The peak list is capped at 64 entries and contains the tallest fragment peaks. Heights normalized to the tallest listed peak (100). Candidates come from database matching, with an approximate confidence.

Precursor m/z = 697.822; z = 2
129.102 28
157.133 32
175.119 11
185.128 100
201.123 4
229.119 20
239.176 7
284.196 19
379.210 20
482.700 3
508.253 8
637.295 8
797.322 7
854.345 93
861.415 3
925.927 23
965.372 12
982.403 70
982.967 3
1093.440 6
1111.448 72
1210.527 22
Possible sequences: {"LAVEQGC[Carbamidomethyl]EEGFR": 0.99}
Mods: carbamidomethylation on C7
Formula: C58H91N17O21S
Calculated mass: 1393.6296 Da
Share of listed intensity explained: 89%
Bond coverage: 9 of 11
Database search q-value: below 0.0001
Protein: Aminoacyl-adenylate hydrolase/purine nucleoside phosphoramidase (hinT, Q88QR0)
Protein positions: 70-81
Neutral mass: 1393.629 Da
Matched peaks:
129.102 28 none
157.133 32 a2
175.119 11 y1
185.128 100 b2
201.123 4 int(VE-CO)
229.119 20 int(VE)
239.176 7 none
284.196 19 b3
379.210 20 y3
482.700 3 y8-H2O++
508.253 8 y4
637.295 8 y5
797.322 7 y6
854.345 93 y7
861.415 3 none
925.927 23 none
965.372 12 y8-NH3
982.403 70 y8
982.967 3 none
1093.440 6 y9-H2O
1111.448 72 y9
1210.527 22 y10

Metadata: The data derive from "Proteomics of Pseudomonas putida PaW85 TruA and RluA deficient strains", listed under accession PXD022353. Source species: Pseudomonas putida KT2440. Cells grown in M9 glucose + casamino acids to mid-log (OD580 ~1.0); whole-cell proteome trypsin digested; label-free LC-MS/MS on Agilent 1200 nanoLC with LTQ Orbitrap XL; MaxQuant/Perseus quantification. Recorded for this sample: strain: PaW85 (KT2440 isogenic); material: whole cells; genotype: rluA deletion; medium: M9 glucose + casamino acids; time: mid-log phase. Peptides were produced with trypsin as the protease. Instrument | LTQ Orbitrap XL.